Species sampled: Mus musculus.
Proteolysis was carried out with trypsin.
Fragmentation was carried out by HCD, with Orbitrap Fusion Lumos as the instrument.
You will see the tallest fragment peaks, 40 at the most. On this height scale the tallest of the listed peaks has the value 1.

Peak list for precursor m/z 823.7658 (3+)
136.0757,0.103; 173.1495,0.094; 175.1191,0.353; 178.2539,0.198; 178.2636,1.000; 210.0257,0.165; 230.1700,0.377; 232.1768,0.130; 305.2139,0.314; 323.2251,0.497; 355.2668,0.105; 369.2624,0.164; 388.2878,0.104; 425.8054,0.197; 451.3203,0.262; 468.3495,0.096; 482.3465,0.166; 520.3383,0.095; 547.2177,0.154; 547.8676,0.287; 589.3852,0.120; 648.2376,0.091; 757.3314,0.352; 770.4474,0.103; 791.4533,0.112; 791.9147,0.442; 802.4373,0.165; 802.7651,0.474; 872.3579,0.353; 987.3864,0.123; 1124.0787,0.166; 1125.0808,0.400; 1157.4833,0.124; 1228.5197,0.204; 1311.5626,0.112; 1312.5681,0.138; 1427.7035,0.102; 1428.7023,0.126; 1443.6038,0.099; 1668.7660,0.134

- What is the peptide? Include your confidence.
  (tmtpro)-K(tmtpro)LLMM(ox)AGIDDC(cam)YTSAR [good]

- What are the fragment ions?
  175.1191  y1
757.3314  y6
872.3579  y7
987.3864  y8
1157.4833  y10
1228.5197  y11
369.2624  b1^2
425.8054  b2^2
482.3465  b3^2
547.8676  b4^2
1311.5626  y12-64
1668.7660  y15-64
802.4373  precursor-64^3
136.0757  imm. Y
305.2139  whole tag
1312.5681  y12-64 isotope

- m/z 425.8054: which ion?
  The ion b2^2 accounts for m/z 425.8054: the first 2 residues (KL), charge 2+.

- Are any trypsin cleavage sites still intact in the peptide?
  missed=1; after K1.

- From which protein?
  Small ribosomal subunit protein uS5 (Rps2, P25444), residues 212 to 227; it is shared, with other genes numbering 1.

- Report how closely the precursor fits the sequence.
  The theoretical m/z is 823.7647, which gives an error of +1.3 ppm.